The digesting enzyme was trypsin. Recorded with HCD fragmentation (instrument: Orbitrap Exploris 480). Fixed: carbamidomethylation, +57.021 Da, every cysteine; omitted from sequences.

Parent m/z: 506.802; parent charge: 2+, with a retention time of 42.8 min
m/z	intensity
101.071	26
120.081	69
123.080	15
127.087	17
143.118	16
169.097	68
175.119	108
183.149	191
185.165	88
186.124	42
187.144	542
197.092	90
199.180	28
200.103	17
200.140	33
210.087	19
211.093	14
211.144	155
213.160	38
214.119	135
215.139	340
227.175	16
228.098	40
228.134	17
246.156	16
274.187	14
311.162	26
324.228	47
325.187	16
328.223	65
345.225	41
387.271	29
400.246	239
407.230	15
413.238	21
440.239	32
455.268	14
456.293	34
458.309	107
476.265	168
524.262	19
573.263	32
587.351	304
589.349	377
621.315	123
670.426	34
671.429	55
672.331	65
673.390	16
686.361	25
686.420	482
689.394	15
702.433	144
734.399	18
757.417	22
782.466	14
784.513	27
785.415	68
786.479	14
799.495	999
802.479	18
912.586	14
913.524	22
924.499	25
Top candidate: VNPLLMVAR
Assignment confidence: very strong, 99%
PTMs: none; Molecular formula: C45H81N13O11S; Calculated monoisotopic mass: 1011.5899 Da; Bonds covered: 8 of 8; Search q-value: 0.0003; Measured neutral mass: 1011.589 Da
Ion assignments:
101.071	26	unassigned
120.081	69	unassigned
123.080	15	unassigned
127.087	17	unassigned
143.118	16	unassigned
169.097	68	unassigned
175.119	108	y1
183.149	191	int PL-CO
185.165	88	unassigned
186.124	42	a2
187.144	542	unassigned
197.092	90	b2-NH3
199.180	28	int LL-CO
200.103	17	unassigned
200.140	33	unassigned
210.087	19	unassigned
211.093	14	unassigned
211.144	155	int PL
213.160	38	unassigned
214.119	135	b2
215.139	340	unassigned
227.175	16	int LL
228.098	40	unassigned
228.134	17	unassigned
246.156	16	y2
274.187	14	unassigned
311.162	26	unassigned
324.228	47	int PLL
325.187	16	int NPL
328.223	65	unassigned
345.225	41	y3
387.271	29	unassigned
400.246	239	y7²⁺
407.230	15	b4-NH3
413.238	21	unassigned
440.239	32	unassigned
455.268	14	int PLLM
456.293	34	unassigned
458.309	107	unassigned
476.265	168	y4
524.262	19	unassigned
573.263	32	unassigned
587.351	304	unassigned
589.349	377	y5
621.315	123	unassigned
670.426	34	unassigned
671.429	55	unassigned
672.331	65	unassigned
673.390	16	unassigned
686.361	25	unassigned
686.420	482	unassigned
689.394	15	unassigned
702.433	144	y6
734.399	18	unassigned
757.417	22	unassigned
782.466	14	y7-NH3
784.513	27	unassigned
785.415	68	unassigned
786.479	14	unassigned
799.495	999	unassigned
802.479	18	unassigned
912.586	14	unassigned
913.524	22	y8
924.499	25	unassigned
Probable second peptide in the scan: TLIVEAIVR (2+, m/z 507.32): 215.139 [b2]; 274.187 [y2]; 328.223 [b3]; 387.271 [y3]; 458.309 [y4]; 587.351 [y5]; 686.420 [y6]; 912.586 [y8]